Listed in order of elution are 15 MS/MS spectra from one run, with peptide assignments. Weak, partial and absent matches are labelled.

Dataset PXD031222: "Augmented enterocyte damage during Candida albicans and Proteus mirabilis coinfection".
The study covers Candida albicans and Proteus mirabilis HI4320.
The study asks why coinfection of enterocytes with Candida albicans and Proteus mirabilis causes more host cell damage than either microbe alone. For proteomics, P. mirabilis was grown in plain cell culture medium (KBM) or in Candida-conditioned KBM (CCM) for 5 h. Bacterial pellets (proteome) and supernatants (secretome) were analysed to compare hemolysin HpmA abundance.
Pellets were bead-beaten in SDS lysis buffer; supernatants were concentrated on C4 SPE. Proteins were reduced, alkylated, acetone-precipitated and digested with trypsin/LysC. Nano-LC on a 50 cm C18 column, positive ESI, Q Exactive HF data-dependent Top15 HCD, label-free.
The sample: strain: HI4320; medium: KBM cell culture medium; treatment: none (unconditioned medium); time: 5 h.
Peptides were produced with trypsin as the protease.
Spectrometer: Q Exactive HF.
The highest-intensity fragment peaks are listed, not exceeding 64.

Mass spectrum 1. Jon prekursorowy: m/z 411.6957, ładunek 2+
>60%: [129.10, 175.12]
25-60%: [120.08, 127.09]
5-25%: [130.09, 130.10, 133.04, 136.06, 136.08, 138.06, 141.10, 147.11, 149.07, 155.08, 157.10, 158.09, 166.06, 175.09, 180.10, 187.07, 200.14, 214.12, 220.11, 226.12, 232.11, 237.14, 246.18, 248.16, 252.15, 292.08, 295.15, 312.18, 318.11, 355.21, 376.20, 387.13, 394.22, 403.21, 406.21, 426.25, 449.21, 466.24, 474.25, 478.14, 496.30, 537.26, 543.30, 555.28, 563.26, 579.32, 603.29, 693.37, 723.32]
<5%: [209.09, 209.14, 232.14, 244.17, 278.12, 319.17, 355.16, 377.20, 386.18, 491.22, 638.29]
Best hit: VGEMC[Carbamidomethyl]VK
Confidence: 0.90
Other possibilities: nothing close
Intensity explained: 26%
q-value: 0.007
Fragment ions:
ion	m/z
y1	147.11
y2	246.18
y3	406.21
y4	537.26
y6	723.32
b2	157.10
y1-NH3	130.09
a2	129.10
int(GEM)	318.11
int(GEMC[Carbamidomethyl])	478.14
C(cam) immonium	133.04

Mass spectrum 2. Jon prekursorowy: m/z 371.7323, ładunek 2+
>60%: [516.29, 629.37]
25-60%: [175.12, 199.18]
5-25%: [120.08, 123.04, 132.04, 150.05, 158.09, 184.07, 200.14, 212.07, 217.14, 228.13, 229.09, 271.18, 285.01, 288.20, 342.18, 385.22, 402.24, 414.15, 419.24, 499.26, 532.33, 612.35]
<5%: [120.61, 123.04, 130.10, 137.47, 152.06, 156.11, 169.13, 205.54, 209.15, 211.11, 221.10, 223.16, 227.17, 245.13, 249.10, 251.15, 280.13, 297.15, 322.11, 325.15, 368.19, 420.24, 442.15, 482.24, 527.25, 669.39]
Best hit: no confident match

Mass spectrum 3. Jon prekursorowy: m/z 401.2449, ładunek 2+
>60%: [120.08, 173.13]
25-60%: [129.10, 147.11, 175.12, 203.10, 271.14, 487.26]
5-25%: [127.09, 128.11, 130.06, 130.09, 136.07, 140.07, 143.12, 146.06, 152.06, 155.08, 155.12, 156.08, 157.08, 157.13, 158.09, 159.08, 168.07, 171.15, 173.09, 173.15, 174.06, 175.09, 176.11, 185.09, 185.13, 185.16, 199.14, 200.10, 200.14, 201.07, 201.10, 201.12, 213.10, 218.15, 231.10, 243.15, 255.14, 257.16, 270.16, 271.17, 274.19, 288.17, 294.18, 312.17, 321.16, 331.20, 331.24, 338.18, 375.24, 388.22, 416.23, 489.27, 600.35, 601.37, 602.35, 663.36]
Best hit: KAAEALAK
Confidence: 0.55
Other possibilities: nothing close
Fragment ions:
ion	m/z
y1	147.11
y2	218.15
y3	331.24
y6	602.35
b2	200.14
b3	271.17
y1-H2O	129.10
y1-NH3	130.09
y2-NH3	201.12

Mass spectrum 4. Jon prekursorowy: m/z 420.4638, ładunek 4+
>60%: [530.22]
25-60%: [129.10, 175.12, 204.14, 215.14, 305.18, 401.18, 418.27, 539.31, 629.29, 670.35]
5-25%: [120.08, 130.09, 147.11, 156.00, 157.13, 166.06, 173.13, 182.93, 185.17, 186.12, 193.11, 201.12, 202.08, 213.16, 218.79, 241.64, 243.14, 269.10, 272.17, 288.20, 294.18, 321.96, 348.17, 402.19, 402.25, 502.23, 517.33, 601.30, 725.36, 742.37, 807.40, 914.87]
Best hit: IESNSLEVHMHNLR
Confidence: 0.99
Other possibilities: nothing close
Intensity explained: 22%
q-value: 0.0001
Fragment ions:
ion	m/z
y1	175.12
y2	288.20
y3	402.25
y4	539.31
y5	670.35
y6	807.40
b2	243.14
a2	215.14
Apparently also in the isolation window: REDEVIVLTGK [z=3] - y1 147.11, y2 204.14, y3 305.18, b3 401.18, y4 418.27, y5 517.33, b4 530.22, b5 629.29, b6 742.37

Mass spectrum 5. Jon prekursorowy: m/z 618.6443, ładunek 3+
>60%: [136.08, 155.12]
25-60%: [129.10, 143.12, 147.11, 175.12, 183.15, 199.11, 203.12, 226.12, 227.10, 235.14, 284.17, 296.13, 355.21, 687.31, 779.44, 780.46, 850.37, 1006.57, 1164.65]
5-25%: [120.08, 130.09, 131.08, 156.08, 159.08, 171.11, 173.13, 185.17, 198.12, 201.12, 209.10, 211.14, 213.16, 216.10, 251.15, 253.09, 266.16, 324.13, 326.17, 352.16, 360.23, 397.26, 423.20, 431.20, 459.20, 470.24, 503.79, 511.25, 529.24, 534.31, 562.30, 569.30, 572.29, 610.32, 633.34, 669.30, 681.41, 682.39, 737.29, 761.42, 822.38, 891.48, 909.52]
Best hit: TGHYLDYPQPIVDHAK
Confidence: 0.98
Other possibilities: nothing close
Intensity explained: 42%
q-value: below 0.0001
Fragment ions:
ion	m/z
y1	147.11
y3	355.21
y4	470.24
y5	569.30
y6	682.39
y7	779.44
b2	159.08
b3	296.13
b4	459.20
b5	572.29
b6	687.31
b7	850.37
y1-H2O	129.10
y1-NH3	130.09
y2-NH3	201.12
y7-H2O	761.42
b6-H2O	669.30
b9-H2O²⁺	529.24
a2	131.08
a4	431.20
a7	822.38
int(DHA)	324.13
int(VDH)	352.16
int(VDHA)	423.20
int(PIVDH)	562.30
int(PIVDHA)	633.34
Y immonium	136.08

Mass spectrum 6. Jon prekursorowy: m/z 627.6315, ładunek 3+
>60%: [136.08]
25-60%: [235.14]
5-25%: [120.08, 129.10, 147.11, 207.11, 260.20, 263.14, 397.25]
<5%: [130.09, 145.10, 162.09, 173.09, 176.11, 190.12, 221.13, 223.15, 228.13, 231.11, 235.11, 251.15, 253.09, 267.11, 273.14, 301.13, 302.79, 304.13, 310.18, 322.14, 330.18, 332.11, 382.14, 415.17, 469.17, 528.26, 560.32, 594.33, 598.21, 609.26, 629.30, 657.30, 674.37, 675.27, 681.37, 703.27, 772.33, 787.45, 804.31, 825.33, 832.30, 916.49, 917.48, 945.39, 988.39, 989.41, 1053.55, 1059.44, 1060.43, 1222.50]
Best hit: YVSFSEDHELNYHLK
Confidence: 0.99
Other possibilities: nothing close
Intensity explained: 81%
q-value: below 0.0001
Fragment ions:
ion	m/z
y1	147.11
y2	260.20
y3	397.25
y4	560.32
y5	674.37
y6	787.45
y7	916.49
y8	1053.55
b2	263.14
y1-H2O	129.10
y1-NH3	130.09
a2	235.14
int(SF-CO)	207.11
int(HL-CO)	223.15
int(LN)	228.13
int(SF)	235.11
int(HL)	251.15
int(DH)	253.09
int(HE)	267.11
int(YH-CO)	273.14
int(YH)	301.13
int(SFS-H2O)	304.13
int(SFS)	322.14
int(SED)	332.11
int(EDH)	382.14
int(NYH)	415.17
int(SEDH)	469.17
int(LNYH)	528.26
F immonium	120.08
Y immonium	136.08

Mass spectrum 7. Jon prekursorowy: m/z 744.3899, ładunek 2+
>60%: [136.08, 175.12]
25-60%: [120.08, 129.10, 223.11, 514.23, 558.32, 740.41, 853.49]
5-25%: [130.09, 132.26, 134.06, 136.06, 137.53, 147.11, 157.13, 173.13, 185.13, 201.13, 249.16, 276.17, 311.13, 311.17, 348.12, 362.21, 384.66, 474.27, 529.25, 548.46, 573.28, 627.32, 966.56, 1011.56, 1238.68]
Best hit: unidentified

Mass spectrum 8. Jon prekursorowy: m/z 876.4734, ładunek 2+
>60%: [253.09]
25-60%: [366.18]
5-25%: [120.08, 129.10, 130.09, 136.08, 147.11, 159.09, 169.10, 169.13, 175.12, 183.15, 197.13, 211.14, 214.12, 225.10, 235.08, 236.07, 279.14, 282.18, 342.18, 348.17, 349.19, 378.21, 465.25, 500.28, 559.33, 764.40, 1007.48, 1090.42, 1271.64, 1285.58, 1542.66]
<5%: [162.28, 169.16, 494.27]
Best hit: DHIVANVELTTPLMAK
Confidence: 0.90
Other possibilities: nothing close
Intensity explained: 62%
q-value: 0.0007
Fragment ions:
ion	m/z
y1	147.11
y3	349.19
y5	559.33
b2	253.09
b3	366.18
b4	465.25
y1-H2O	129.10
y1-NH3	130.09
b2-H2O	235.08
b3-H2O	348.17
a2	225.10
int(PL-CO)	183.15
int(PL)	211.14
int(NV)	214.12

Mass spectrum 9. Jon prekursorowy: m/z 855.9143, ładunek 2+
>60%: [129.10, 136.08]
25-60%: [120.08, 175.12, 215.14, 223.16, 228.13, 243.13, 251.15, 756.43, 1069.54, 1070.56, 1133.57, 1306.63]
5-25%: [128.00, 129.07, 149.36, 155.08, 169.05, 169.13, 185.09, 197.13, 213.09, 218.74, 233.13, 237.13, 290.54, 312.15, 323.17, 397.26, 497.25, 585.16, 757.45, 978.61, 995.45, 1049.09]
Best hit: unassigned

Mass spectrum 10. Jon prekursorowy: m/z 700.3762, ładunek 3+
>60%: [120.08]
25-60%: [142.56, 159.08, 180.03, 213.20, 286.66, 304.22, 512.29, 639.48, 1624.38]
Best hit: TGLSAAFLGNTAEQLIDHIK
Confidence: 0.60
Other possibilities: nothing close
Fragment ions:
ion	m/z
y4	512.29
b2	159.08
F immonium	120.08

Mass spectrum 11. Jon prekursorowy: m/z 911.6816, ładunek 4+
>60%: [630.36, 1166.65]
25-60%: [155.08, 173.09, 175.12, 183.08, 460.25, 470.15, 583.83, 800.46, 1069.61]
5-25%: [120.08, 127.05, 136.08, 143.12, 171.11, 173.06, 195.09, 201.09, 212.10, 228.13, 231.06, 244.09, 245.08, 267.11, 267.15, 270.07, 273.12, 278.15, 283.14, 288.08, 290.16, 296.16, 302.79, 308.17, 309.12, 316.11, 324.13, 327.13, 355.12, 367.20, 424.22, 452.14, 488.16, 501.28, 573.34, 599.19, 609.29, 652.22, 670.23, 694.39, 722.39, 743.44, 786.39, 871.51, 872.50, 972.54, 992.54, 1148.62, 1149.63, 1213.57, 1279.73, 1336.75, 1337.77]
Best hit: EAGDDEAMFFDHDYITALEHGLPPTAGLGIGIDR
Confidence: 0.90
Other possibilities: nothing close
Intensity explained: 80%
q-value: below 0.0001
Fragment ions:
ion	m/z
y1	175.12
y4	460.25
y5	573.34
y6	630.36
y7	743.44
y8	800.46
y9	871.51
y10	972.54
y11	1069.61
y12	1166.65
y12²⁺	583.83
y13	1279.73
y14	1336.75
b2	201.09
b5	488.16
y2-NH3	273.12
y12-NH3	1149.63
y20-NH3²⁺	992.54
b2-H2O	183.08
b4-H2O	355.12
b5-H2O	470.15
b6-H2O	599.19
b7-H2O	670.23
a2	173.09
int(GL-CO)	143.12
int(GL)	171.11
int(GD)	173.06
int(HG)	195.09
int(GLG)	228.13
int(DD)	231.06
int(AGD)	244.09
int(DE)	245.08
int(EH)	267.11
int(PPT-H2O)	278.15
int(GDD)	288.08
int(PPT)	296.16
int(HGL)	308.17
int(DEA)	316.11
int(EHG)	324.13
int(PPTA)	367.20
int(PPTAG)	424.22
F immonium	120.08
Y immonium	136.08

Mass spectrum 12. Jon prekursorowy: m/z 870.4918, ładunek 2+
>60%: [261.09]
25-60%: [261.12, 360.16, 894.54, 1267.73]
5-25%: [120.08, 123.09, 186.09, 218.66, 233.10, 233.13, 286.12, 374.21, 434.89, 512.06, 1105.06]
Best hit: MEVIPYLPLPAEVLR
Confidence: 0.90
Other possibilities: nothing close
Intensity explained: 81%
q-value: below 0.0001
Fragment ions:
ion	m/z
y8	894.54
y11	1267.73
b2	261.09
b3	360.16
a2	233.10
int(PY-CO)	233.13
int(PY)	261.12
int(IPY)	374.21

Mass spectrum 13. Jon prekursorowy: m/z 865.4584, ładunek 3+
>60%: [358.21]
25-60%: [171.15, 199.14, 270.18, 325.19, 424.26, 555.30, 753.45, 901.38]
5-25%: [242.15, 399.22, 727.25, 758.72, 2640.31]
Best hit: VVAELQLPINVIGVLAGC[Carbamidomethyl]ENM[Oxidation]PGGK
Confidence: 0.60
Other possibilities: nothing close
Fragment ions:
ion	m/z
y4	358.21
b2	199.14
b3	270.18
b4	399.22
b7	753.45
a2	171.15
int(LQ)	242.15
int(PINV)	424.26

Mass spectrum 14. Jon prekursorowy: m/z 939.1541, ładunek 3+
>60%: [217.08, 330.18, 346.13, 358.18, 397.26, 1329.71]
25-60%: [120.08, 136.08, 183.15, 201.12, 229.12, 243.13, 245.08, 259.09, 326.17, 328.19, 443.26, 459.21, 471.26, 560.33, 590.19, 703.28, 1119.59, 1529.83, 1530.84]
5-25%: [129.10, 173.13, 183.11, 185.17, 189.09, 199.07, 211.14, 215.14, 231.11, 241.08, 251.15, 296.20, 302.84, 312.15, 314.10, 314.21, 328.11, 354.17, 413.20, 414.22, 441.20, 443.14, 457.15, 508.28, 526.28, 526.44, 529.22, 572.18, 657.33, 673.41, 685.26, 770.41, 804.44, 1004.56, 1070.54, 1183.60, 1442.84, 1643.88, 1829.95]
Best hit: [Gln->pyro-Glu]-QFVIDESEELLSLPLDSLMLYHLK
Confidence: 0.90
Other possibilities: nothing close
Intensity explained: 54%
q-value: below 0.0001
Fragment ions:
ion	m/z
y3	397.26
y4	560.33
y5	673.41
y6	804.44
y8	1004.56
y9	1119.59
y11	1329.71
y13	1529.83
b3	358.18
b4	471.26
y1-H2O	129.10
a2	231.11
a3	330.18
a4	443.26
int(LLS-H2O)	296.20
int(LLS)	314.21
int(PLD)	326.17
int(ESE-H2O)	328.11
int(VID)	328.19
int(ESE)	346.13
int(PLDS)	413.20
int(PLDSL)	526.28
int(PLDSLM)	657.33
F immonium	120.08
Y immonium	136.08
y13 M+1	1530.84

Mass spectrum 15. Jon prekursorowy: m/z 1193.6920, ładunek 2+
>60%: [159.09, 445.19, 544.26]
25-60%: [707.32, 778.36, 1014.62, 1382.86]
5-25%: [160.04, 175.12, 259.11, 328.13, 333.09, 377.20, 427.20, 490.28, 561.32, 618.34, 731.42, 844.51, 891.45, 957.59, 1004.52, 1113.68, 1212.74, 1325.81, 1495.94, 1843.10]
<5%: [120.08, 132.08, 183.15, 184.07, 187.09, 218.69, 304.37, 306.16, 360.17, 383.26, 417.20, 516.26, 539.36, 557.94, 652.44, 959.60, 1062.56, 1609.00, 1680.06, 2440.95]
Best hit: unassigned